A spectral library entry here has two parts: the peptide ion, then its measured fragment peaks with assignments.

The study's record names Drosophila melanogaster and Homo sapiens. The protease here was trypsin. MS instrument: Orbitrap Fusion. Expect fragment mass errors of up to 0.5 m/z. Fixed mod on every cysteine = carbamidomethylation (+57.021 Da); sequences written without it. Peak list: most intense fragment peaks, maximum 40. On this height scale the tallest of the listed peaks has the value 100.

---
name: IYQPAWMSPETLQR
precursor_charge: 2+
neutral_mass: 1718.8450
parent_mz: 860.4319
data:
  129.12: 18
  136.03: 44  # Imm-Y
  141.07: 14
  159.03: 30  # Imm-W
  169.04: 25
  175.14: 19  # y1+
  199.16: 28
  214.12: 14
  227.13: 34
  249.12: 70  # a2+
  258.10: 13
  277.12: 61  # b2+
  292.13: 35
  355.11: 44
  405.12: 40  # b3+
  438.16: 19
  466.15: 22
  486.10: 15
  517.26: 21  # y4+
  573.22: 14  # b5+
  658.38: 54  # y11++
  677.28: 14
  713.44: 68
  714.24: 27
  743.29: 69  # y6+
  744.24: 38  # y6+ iso1
  830.35: 100  # y7+
  831.27: 43  # y7+ iso1
  832.34: 13
  833.40: 17
  953.40: 29
  961.37: 79  # y8+
  962.36: 52  # y8+ iso1
  996.40: 18
  1111.42: 16
  1147.45: 51  # y9+
  1148.42: 30  # y9+ iso1
  1315.56: 59  # y11+
  1316.52: 47  # y11+ iso1
  1317.53: 19
Probability: 0.99

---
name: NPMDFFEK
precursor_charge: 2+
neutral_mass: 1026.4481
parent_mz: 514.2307
data:
  120.20: 44  # Imm-F
  129.14: 28  # y1-H2O+
  130.13: 22
  143.16: 25
  147.13: 43  # y1+
  171.12: 17
  184.13: 13  # a2+
  195.12: 13  # b2-NH3+
  196.14: 12
  199.21: 12
  201.15: 15
  239.14: 15
  258.14: 25  # y2-H2O+
  272.19: 20
  276.16: 27  # y2+
  277.14: 14
  309.14: 19
  326.12: 12  # b3-NH3+
  344.13: 12
  357.25: 13
  366.24: 13
  375.16: 35
  375.78: 13
  413.83: 12
  423.23: 32  # y3+
  424.16: 15
  457.14: 58  # y7++
  457.74: 35
  476.33: 54
  497.31: 100
  570.19: 24  # y4+
  571.15: 17
  629.22: 19
  630.25: 22
  685.22: 54  # y5+
  686.25: 20  # y5+ iso1
  743.25: 16
  816.25: 47  # y6+
  817.25: 20  # y6+ iso1
  856.38: 18
Probability: 0.99

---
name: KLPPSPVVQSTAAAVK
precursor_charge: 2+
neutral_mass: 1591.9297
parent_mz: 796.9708
data:
  129.04: 9  # y1-H2O+
  130.09: 2
  147.12: 4  # y1+
  159.05: 2
  170.05: 2
  181.08: 1
  201.10: 2
  224.20: 2
  244.07: 2
  246.08: 3  # y2+
  282.12: 2
  317.12: 2  # y3+
  473.83: 3  # b9++
  518.30: 4
  535.81: 3  # y11++
  627.87: 3  # y13++
  647.29: 2  # y7+
  655.41: 4
  667.42: 2  # y14-H2O++
  676.49: 100  # y14++
  678.04: 1
  733.21: 2
  738.84: 2
  778.45: 2
  780.53: 2
  787.60: 2
  788.33: 2
  803.17: 2
  831.51: 1
  832.32: 2
  964.49: 2
  969.39: 1
  973.23: 3
  973.99: 4
  1038.02: 3
  1070.50: 4  # y11+
  1093.48: 2
  1106.48: 2  # a11+
  1254.60: 2  # y13+
  1255.57: 1  # y13+ iso1
Probability: 0.99

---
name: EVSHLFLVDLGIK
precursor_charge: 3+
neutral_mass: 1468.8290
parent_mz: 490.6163
data:
  120.08: 97  # Imm-F
  129.07: 11  # y1-H2O+
  130.14: 10
  147.13: 17  # y1+
  157.10: 18
  162.03: 10
  183.15: 10
  185.08: 10
  191.11: 15
  201.05: 16  # a2+
  207.07: 100
  208.13: 10
  215.16: 10
  219.06: 17
  235.08: 14
  286.09: 15
  317.17: 13  # y3+
  334.17: 9
  338.27: 19
  430.21: 22  # y4+
  431.18: 23
  435.13: 27  # b4-H2O+
  453.10: 10  # b4+
  520.15: 10
  545.20: 37  # y5+
  546.21: 12  # y5+ iso1
  548.17: 38  # b5-H2O+
  549.24: 11  # b5-H2O+ iso1
  578.19: 11  # y10++
  644.29: 33  # y6+
  675.30: 34
  676.16: 19
  695.22: 46
  696.26: 24
  757.46: 12  # y7+
  776.24: 18
  808.33: 12  # b7-H2O+
  887.32: 9
  905.35: 17
  906.25: 11
Probability: 0.99